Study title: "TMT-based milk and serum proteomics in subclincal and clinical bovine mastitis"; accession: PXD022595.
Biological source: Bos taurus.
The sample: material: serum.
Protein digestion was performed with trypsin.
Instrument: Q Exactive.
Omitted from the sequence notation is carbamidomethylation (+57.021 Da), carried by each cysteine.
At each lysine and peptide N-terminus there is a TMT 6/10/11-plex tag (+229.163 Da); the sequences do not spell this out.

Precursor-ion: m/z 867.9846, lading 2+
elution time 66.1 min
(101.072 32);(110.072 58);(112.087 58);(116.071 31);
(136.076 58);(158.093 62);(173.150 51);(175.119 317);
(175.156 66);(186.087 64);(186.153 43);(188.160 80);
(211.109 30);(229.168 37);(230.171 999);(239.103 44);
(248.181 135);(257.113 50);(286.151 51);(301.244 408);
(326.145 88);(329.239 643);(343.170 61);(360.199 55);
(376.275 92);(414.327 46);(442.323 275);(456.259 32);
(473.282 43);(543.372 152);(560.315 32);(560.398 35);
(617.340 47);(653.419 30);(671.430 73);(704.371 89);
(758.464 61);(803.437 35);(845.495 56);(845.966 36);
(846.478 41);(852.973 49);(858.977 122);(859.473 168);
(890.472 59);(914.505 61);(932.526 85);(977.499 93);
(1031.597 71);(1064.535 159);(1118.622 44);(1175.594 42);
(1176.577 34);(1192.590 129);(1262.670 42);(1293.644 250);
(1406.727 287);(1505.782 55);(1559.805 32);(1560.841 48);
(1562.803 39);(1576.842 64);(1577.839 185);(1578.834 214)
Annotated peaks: 230.171 cleaved tag; 329.239 b1+; 301.244 a1+; 175.119 y1+; 1406.727 y14+; 442.323 b2+; 1293.644 y13+; 859.473 precursor-NH3++; 1064.535 y11+; 543.372 b3+; 1192.590 y12+; 858.977 precursor-H2O++; 977.499 y10+; 704.371 y7+; 932.526 b7+; 671.430 b4+; 1031.597 b8+; 186.087 internal GQ; 158.093 y1-NH3+; 343.170 y3-NH3+; 758.464 b5+; 914.505 b7-H2O+; 890.472 y9+; 112.087 imm(R-NH3); 845.495 b6+; 360.199 y3+; 286.151 y2-NH3+; 1560.841 b14+; 617.340 y6+; 414.327 a2+; 1118.622 b9+; 473.282 y4+; 1262.670 b11+; 803.437 y8+; 456.259 y4-NH3+; 560.315 y5+; 101.072 imm(Q); 653.419 b4-H2O+
Candidate: VLTQSSSVSGSLGQR
Estimated confidence: confident
Mods: only the fixed ones
Chemical formula: C69[13C]4H128N21[15N]O26
Intensity explained: 76%
Backbone bonds with an ion: 13 of 14
Species: Bos taurus
Termini: one end was not made by the enzyme